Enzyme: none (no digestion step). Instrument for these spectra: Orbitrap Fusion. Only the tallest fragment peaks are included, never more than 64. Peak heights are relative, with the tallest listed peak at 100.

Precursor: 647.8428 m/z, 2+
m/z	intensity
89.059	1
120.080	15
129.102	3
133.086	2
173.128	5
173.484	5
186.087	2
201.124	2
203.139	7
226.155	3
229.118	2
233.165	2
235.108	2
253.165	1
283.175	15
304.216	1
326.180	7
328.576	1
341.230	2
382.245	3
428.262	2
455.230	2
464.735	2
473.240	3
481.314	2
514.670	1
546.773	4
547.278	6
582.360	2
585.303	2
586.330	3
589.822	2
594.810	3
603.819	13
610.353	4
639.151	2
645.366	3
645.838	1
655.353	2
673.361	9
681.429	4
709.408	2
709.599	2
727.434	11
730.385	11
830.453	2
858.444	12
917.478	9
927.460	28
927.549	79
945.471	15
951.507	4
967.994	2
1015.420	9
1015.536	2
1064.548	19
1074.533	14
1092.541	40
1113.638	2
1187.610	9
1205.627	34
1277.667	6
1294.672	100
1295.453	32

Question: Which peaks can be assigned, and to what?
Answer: 203.139 is y2+ +LA, 341.230 is b3+ +RLA, 428.262 is b4+ +S, 586.330 is b6+ +TG, 673.361 is b7+ +S, 730.385 is b8+ +G, 858.444 is b9+ +Q, 945.471 is b10+ +S, 473.240 is b10++, 1092.541 is b11+ +F, 546.773 is b11++, 1205.627 is b12+ +L, 253.165 is b2-NH3+, 655.353 is b7-H2O+, 927.460 is b10-H2O+, 1074.533 is b11-H2O+, 1187.610 is b12-H2O+, 645.366 is a7+, 917.478 is a10+, 1064.548 is a11+, 1294.672 is precursor+, 120.080 is immonium F

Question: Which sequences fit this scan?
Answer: {"RLASTGSGQSFLA": "99%"}

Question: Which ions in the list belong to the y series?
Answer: y2.

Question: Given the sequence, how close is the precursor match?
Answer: The calculated m/z equals 647.8411; accordingly, the error equals +2.6 ppm.